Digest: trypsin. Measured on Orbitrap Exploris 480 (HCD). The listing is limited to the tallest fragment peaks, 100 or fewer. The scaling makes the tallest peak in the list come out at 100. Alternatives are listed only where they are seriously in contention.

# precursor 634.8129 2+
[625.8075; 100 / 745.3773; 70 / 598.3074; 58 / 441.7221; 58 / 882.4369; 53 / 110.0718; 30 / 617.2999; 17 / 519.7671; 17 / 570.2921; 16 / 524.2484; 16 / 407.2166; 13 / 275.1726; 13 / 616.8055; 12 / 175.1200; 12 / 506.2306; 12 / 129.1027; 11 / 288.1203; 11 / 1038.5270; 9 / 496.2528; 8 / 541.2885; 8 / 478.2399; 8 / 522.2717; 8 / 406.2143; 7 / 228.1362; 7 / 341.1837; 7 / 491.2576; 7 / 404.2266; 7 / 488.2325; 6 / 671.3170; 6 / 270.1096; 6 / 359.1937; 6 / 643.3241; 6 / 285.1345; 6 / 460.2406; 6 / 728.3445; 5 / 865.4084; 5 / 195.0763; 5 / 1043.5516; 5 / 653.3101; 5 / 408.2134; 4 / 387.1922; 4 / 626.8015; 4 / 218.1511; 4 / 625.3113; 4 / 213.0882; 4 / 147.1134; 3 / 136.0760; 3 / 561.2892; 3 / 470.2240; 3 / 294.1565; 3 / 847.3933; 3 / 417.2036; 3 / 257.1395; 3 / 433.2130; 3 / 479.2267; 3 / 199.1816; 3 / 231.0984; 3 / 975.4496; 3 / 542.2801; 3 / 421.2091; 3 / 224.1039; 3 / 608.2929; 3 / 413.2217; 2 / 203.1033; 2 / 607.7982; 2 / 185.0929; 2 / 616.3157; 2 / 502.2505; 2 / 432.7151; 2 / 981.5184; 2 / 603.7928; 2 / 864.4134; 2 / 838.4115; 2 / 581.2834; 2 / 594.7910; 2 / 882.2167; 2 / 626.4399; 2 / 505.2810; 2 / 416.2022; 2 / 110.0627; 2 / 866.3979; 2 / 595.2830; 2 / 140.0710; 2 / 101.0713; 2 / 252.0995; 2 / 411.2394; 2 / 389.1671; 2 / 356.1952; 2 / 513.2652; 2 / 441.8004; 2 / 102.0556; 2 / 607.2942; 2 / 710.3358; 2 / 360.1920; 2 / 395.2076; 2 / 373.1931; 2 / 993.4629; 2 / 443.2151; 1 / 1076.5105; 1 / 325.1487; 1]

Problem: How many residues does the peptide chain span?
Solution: 11 residues long.

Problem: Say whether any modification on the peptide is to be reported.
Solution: No, there is none to report.

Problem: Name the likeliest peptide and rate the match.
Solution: ETGVHFGHQTR (very strong, 99%)

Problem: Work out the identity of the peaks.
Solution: 175.12 = y1 | 404.23 = y3 | 541.29 = y4 | 598.31 = y5 | 745.38 = y6 | 373.19 = y6^2+ | 882.44 = y7 | 441.72 = y7^2+ | 491.26 = y8^2+ | 1038.53 = y9 | 519.77 = y9^2+ | 570.29 = y10^2+ | 231.10 = b2 | 288.12 = b3 | 387.19 = b4 | 524.25 = b5 | 671.32 = b6 | 728.34 = b7 | 993.46 = b9 | 581.28 = y5-NH3 | 432.72 = y7-H2O^2+ | 433.21 = y7-NH3^2+ | 561.29 = y10-H2O^2+ | 213.09 = b2-H2O | 270.11 = b3-H2O | 653.31 = b6-H2O | 710.34 = b7-H2O | 847.39 = b8-H2O | 975.45 = b9-H2O | 488.23 = b9-H2O^2+ | 102.06 = a1 | 203.10 = a2 | 359.19 = a4 | 496.25 = a5 | 643.32 = a6 | 625.81 = p-H2O^2+ | 257.14 = internal HF-CO | 285.13 = internal HF | 294.16 = internal GVH | 395.21 = internal TGVH | 101.07 = immonium Q | 110.07 = immonium H